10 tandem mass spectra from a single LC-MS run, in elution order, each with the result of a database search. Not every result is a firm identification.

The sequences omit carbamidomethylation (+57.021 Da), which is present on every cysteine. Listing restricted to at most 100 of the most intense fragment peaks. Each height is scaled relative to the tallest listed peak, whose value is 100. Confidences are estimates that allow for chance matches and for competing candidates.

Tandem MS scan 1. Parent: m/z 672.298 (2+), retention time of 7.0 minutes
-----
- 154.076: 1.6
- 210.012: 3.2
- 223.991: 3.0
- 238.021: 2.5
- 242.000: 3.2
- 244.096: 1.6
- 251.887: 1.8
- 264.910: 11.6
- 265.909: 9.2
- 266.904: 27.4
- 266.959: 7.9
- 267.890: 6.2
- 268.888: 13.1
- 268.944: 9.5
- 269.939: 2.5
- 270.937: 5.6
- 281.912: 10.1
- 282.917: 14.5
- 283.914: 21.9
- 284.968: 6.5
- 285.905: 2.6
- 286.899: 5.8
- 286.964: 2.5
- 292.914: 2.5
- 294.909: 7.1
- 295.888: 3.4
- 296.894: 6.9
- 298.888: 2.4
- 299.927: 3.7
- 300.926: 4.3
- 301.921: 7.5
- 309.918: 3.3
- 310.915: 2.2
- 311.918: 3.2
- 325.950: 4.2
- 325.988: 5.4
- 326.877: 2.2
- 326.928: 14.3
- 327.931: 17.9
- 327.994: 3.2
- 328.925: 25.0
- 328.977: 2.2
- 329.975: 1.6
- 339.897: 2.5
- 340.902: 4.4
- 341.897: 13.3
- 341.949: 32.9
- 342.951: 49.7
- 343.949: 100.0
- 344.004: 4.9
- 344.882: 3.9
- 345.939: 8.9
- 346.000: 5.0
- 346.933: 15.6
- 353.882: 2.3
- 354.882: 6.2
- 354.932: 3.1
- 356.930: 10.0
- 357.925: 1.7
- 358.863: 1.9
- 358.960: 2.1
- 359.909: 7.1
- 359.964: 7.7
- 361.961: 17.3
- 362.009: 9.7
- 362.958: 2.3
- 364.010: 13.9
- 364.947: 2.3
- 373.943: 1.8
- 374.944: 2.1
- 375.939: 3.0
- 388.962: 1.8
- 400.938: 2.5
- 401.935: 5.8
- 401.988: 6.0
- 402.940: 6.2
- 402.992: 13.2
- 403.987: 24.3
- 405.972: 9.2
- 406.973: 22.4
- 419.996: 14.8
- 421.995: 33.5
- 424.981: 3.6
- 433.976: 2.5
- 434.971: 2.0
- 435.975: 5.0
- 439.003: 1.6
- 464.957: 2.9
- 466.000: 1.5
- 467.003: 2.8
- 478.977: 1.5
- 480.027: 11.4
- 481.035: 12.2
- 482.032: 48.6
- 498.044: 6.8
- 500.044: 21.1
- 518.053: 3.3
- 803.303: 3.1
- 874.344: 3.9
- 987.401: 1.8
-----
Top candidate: ENIIAS(+79.97)ASSPM(+15.99)K
Chance of being right: 50%
Runners-up: ENIIASASS(+79.97)PM(+15.99)K (25%); ENIIASAS(+79.97)SPM(+15.99)K (10%)
Measured neutral mass: 1342.581 Da
Peak labels under the best match:
b2: 244.096
y7: 803.303
y8: 874.344

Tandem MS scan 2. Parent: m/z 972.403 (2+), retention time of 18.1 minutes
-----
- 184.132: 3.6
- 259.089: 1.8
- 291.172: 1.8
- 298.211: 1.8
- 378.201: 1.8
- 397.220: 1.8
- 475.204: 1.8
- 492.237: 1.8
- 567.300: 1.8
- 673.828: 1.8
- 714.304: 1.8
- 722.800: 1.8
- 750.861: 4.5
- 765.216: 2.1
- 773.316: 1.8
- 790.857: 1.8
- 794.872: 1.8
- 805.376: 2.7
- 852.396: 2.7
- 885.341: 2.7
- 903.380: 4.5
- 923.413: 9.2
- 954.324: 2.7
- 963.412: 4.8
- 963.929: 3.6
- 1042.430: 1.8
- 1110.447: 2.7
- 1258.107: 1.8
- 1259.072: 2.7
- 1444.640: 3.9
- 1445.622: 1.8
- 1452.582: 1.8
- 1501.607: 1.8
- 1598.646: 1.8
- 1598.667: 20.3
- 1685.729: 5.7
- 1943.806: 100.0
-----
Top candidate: EESPGPSGGGSVS(+79.97)PFNSSGK
Chance of being right: 90%
Modified residues: phosphorylation on S13
Molecular formula: C77H119N22O35P
Explained intensity: 33%
Measured neutral mass: 1942.791 Da
Peak labels:
b2: 259.089
y3: 291.172
y4: 378.201
y5-NH3: 475.204
y5: 492.237
y15-H3PO4 2+: 673.828
y15-NH3 2+: 714.304
y15 2+: 722.800
y17-H3PO4 2+: 750.861
y8-H3PO4: 805.376
y8-H2O: 885.341
precursor-H3PO4 2+: 923.413
precursor-H2O 2+: 963.412
b13-H3PO4: 1110.447
b15: 1452.582
y16: 1501.607
y17: 1598.667
y18: 1685.729

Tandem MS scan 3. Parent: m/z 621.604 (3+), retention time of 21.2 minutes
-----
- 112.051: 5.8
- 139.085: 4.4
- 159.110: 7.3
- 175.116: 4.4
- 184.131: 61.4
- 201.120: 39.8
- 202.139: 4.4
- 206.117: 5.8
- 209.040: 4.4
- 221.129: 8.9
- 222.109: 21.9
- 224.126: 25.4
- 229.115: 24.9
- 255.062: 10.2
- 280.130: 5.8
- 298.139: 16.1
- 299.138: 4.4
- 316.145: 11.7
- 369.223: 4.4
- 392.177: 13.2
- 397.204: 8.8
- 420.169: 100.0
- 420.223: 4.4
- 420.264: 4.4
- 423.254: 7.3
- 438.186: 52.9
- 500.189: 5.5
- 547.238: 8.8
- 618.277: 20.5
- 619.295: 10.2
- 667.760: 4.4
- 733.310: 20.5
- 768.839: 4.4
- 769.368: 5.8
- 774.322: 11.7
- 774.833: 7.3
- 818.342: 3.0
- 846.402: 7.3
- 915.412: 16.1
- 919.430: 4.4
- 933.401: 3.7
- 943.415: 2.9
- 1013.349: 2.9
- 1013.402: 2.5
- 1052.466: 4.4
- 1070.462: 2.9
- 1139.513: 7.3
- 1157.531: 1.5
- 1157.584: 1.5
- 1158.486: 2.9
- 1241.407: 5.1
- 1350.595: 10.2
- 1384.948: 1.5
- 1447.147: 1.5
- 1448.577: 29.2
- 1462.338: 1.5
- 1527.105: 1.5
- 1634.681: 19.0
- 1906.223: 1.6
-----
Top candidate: DLSVGGPSHS(+79.97)LDAENER
Chance of being right: 95%
Modified residues: phosphorylation on S10
Molecular formula: C72H116N23O33P
Explained intensity: 41%
Measured neutral mass: 1861.790 Da
Peak labels:
y1: 175.116
a2: 201.120
b2: 229.115
b3-H2O: 298.139
b3: 316.145
b4-H2O: 397.204
b10-H2O 2+: 500.189
y4: 547.238
y5: 618.277
y11 2+: 667.760
y6: 733.310
y15-H3PO4 2+: 768.839
y14 2+: 774.322
y7: 846.402
y8-H3PO4: 915.412
b10-H3PO4: 919.430
y8: 1013.402
y9-H3PO4: 1052.466
y10-H3PO4: 1139.513
y13-H3PO4: 1350.595
y13: 1448.577
y15: 1634.681

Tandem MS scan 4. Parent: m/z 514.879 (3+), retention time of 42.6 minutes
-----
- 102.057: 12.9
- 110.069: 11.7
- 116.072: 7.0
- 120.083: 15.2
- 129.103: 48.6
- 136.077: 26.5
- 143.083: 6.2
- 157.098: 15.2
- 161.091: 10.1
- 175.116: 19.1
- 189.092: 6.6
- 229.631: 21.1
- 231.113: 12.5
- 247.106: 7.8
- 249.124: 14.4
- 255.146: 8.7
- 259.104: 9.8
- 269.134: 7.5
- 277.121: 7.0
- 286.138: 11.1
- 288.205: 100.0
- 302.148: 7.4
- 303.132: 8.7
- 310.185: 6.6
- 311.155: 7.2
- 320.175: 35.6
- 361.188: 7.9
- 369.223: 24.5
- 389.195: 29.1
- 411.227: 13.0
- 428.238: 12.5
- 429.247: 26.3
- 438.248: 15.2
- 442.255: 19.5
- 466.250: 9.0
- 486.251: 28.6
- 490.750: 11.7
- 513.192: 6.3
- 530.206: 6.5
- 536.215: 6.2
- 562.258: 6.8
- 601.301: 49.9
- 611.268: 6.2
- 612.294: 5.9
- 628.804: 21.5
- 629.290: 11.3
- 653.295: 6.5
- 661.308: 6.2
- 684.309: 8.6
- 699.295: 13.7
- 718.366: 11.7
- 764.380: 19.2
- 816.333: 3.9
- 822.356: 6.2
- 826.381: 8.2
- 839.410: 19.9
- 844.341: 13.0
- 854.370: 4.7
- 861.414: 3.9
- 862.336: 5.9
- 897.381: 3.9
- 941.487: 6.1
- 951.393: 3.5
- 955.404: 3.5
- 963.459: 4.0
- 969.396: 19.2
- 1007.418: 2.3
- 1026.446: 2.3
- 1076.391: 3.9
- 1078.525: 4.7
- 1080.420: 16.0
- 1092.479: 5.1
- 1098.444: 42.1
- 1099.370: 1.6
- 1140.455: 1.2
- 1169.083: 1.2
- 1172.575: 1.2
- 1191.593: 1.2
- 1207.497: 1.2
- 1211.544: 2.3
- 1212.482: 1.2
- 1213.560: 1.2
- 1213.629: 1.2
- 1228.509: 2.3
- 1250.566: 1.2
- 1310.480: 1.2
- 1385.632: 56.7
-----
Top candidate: RYS(+79.97)PPYYS(+79.97)PPR
Chance of being right: 98%
Modified residues: phosphorylation on S3 and phosphorylation on S8
Molecular formula: C65H93N17O23P2
Explained intensity: 28%
Measured neutral mass: 1541.615 Da
Peak labels:
imm. Y: 136.077
y1: 175.116
y2-NH3: 255.146
b2: 320.175
y3: 369.223
b3-H3PO4: 389.195
y4-H3PO4: 438.248
b4-H3PO4: 486.251
y4: 536.215
y5-H3PO4: 601.301
y5: 699.295
y6-H3PO4: 764.380
b6: 844.341
y7-H3PO4: 861.414
y6: 862.336
b7: 1007.418

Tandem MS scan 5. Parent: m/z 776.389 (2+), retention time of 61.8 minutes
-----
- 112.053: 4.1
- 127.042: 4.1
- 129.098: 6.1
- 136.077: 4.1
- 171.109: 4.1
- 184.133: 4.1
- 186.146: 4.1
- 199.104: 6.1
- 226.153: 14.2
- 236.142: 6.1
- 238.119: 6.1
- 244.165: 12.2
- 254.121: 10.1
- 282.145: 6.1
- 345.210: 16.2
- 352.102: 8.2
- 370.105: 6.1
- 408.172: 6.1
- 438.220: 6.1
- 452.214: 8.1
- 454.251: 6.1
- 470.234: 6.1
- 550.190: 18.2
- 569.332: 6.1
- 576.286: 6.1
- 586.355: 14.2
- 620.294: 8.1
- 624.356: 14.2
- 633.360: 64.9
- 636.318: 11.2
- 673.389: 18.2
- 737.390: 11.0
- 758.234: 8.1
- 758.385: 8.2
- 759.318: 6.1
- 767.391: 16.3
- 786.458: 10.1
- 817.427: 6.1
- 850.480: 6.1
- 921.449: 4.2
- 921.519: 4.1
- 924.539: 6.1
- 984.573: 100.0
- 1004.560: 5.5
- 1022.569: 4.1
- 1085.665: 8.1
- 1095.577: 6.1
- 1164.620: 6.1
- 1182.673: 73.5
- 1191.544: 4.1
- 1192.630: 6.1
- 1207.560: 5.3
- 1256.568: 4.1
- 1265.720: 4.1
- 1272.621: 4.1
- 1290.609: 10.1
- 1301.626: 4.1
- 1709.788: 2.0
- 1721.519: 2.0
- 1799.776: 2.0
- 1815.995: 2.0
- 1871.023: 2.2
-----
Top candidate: STT(+79.97)PTPTLSGLATPK
Chance of being right: 95%
Modified residues: phosphorylation on T3
Molecular formula: C64H111N16O26P
Explained intensity: 58%
Measured neutral mass: 1550.763 Da
Peak labels:
y2-H2O: 226.153
y2: 244.165
y3: 345.210
b3: 370.105
b5-H2O: 550.190
y6-NH3: 569.332
y6: 586.355
y13-H3PO4 2+: 633.360
y7: 673.389
precursor-H2O 2+: 767.391
y10: 984.573
y12: 1182.673
b12: 1207.560
y13-H3PO4: 1265.720
b13-H2O: 1290.609

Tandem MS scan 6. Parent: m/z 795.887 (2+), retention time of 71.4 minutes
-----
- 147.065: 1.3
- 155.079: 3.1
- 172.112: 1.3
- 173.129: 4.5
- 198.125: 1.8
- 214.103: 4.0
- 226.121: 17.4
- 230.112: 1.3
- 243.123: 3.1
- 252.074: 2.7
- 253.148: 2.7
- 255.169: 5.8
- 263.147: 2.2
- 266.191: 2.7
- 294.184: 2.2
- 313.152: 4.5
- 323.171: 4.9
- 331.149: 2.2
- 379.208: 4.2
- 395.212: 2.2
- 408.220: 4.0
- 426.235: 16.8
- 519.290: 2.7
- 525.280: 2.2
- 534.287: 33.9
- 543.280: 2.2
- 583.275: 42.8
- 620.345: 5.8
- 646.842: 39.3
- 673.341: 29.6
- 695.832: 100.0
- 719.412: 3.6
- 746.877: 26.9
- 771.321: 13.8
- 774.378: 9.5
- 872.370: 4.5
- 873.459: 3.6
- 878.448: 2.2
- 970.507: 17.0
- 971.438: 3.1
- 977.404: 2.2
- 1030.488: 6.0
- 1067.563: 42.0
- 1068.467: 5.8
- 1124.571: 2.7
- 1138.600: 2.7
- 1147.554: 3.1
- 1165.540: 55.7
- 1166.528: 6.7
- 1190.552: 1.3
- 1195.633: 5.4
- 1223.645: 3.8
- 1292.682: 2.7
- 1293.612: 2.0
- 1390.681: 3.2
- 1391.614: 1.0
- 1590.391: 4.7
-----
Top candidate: SIPGAPPVTPAGS(+79.97)FGR
Chance of being right: 99%
Modified residues: phosphorylation on S13
Molecular formula: C68H108N19O23P
Explained intensity: 78%
Measured neutral mass: 1589.759 Da
Peak labels:
a2: 173.129
internal PGA: 226.121
internal PPV: 294.184
internal PGAP: 323.171
y3: 379.208
b5-H2O: 408.220
b5: 426.235
y11-H3PO4 2+: 534.287
y11 2+: 583.275
b7: 620.345
y14-H3PO4 2+: 646.842
y7-H3PO4: 673.341
y14 2+: 695.832
b8: 719.412
y7: 771.321
y8: 872.370
y9-H3PO4: 873.459
y10-H3PO4: 970.507
y9: 971.438
y11-H3PO4: 1067.563
y12-H3PO4: 1138.600
y11: 1165.540
y13-H3PO4: 1195.633
y14-H3PO4: 1292.682
y13: 1293.612

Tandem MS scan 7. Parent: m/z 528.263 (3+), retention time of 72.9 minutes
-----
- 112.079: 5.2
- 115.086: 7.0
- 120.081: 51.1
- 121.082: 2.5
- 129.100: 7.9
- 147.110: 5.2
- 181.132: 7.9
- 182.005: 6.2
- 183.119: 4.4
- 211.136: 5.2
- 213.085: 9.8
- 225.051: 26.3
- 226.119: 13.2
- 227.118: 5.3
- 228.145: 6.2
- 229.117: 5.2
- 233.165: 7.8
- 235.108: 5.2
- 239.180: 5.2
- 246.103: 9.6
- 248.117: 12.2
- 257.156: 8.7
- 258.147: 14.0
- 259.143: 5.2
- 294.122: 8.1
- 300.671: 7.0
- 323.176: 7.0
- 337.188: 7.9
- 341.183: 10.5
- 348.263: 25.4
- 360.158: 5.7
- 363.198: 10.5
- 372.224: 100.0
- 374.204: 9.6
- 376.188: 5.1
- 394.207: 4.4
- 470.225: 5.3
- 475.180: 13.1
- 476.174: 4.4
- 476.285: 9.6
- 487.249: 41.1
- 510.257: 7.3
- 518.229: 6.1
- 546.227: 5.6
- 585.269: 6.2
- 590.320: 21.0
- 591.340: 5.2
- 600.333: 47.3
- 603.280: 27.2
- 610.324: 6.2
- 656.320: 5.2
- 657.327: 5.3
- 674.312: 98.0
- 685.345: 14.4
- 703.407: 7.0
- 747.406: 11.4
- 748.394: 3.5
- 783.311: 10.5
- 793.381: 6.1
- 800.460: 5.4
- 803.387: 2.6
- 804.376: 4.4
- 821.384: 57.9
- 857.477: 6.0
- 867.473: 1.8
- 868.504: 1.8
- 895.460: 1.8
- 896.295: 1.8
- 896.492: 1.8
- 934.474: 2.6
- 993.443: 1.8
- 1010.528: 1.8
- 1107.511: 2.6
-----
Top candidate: RAPSFS(+79.97)GPLNLSTR
Chance of being right: 60%
Runners-up: RAPS(+79.97)FSGPLNLSTR (35%)
Measured neutral mass: 1581.767 Da
Peak labels under the best match:
imm. F: 120.081
imm. F isotope: 121.082
b2: 228.145
y2-NH3: 259.143
y3: 363.198
y4: 476.285
y5: 590.320
b7-H3PO4: 685.345
y6: 703.407
b7: 783.311
y7: 800.460
y8: 857.477
b9: 993.443
b10: 1107.511

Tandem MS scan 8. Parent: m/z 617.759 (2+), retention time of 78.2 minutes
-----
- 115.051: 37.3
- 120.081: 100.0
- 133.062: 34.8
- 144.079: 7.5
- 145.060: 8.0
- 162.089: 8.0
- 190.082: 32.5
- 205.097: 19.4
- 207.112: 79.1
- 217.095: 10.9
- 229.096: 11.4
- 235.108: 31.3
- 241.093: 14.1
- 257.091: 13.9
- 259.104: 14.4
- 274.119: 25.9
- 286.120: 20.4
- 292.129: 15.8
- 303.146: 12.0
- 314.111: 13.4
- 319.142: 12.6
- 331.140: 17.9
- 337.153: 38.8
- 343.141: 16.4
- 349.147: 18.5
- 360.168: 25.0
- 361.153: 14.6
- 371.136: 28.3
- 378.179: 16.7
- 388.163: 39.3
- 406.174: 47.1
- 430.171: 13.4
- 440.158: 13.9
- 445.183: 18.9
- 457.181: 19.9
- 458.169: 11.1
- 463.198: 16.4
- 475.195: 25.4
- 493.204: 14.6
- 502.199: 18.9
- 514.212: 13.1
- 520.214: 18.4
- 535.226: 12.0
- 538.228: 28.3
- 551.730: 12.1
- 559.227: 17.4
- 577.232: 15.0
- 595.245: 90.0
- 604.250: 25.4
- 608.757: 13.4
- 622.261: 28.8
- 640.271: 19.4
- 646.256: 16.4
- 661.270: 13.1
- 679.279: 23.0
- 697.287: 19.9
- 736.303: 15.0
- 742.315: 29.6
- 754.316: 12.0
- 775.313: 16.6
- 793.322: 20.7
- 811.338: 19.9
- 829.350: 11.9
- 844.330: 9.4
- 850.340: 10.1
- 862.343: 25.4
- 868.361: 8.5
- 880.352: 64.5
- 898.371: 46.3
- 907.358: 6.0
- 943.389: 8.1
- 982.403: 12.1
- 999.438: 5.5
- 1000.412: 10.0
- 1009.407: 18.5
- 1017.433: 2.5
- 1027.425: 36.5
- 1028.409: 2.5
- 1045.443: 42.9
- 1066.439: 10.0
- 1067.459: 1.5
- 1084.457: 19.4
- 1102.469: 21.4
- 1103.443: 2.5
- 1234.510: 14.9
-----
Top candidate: SFGNLMEAAS(+79.97)K
Chance of being right: 85%
Modified residues: phosphorylation on S10
Molecular formula: C49H80N13O20PS
Explained intensity: 28%
Measured neutral mass: 1233.503 Da
Peak labels:
imm. F: 120.081
a2: 207.112
b2-H2O: 217.095
b2: 235.108
b3-H2O: 274.119
b3: 292.129
y2: 314.111
internal FGN: 319.142
a4: 378.179
b4-H2O: 388.163
b4: 406.174
y8-H2O 2+: 463.198
precursor-H2O 2+: 608.757
y7-H2O: 811.338
y7: 829.350
y8: 943.389
y9-H2O: 982.403
y9: 1000.412
precursor: 1234.510

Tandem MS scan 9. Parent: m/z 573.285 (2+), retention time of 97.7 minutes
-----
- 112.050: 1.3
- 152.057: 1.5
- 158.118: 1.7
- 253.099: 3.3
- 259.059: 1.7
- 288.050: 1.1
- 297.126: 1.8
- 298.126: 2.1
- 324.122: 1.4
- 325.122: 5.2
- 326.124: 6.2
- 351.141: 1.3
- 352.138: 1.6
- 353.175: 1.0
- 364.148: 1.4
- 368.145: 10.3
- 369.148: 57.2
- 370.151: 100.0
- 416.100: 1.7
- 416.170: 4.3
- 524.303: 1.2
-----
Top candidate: SLSPKPPS(+79.97)PR
Chance of being right: 25%
Runners-up: S(+79.97)LSPKPPSPR (20%); SLS(+79.97)PKPPSPR (15%)
Measured neutral mass: 1144.555 Da
Peak labels under the best match:
precursor-H3PO4 2+: 524.303

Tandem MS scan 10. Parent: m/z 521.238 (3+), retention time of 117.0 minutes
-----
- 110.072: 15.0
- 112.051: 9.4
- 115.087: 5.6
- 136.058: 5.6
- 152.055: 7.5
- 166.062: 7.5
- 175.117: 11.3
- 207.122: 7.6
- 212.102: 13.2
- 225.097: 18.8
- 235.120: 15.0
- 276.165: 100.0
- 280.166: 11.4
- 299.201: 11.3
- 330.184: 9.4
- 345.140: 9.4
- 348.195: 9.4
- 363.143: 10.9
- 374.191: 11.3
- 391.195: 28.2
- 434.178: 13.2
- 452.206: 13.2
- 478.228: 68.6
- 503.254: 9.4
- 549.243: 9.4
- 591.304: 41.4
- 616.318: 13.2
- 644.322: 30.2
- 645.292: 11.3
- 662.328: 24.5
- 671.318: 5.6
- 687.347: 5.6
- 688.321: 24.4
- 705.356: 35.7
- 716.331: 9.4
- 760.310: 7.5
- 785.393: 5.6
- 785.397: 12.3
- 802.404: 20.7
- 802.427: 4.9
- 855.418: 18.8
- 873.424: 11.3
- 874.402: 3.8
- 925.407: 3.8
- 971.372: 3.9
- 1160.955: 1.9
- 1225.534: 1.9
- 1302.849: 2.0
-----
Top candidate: IPHSS(+79.97)SAPNLSDTR
Chance of being right: 40%
Runners-up: IPHS(+79.97)SSAPNLSDTR (30%); IPHSSS(+79.97)APNLSDTR (25%)
Measured neutral mass: 1560.692 Da
Peak labels under the best match:
imm. H: 110.072
y1: 175.117
internal PN: 212.102
internal HS: 225.097
internal PH: 235.120
y2: 276.165
b6 2+: 345.140
y3: 391.195
y4: 478.228
y5: 591.304
b7-H3PO4: 662.328
y6-H2O: 687.347
y6-NH3: 688.321
y6: 705.356
b7: 760.310
y7-NH3: 785.393
y7: 802.404
y8-H2O: 855.418
b9-H3PO4: 873.424

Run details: Biological source: Arabidopsis thaliana. The study examines how the Raf-like kinases Raf36 and Raf22, which act downstream of SnRK2 kinases, shape abscisic acid (ABA) signalling in Arabidopsis. Phosphoproteomes of wild-type and raf22raf36-1 double mutant plants were compared to find proteins phosphorylated downstream of these kinases. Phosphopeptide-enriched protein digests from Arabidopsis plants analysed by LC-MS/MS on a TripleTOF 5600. Proteolytic enzyme: trypsin. Spectrometer: TripleTOF 5600.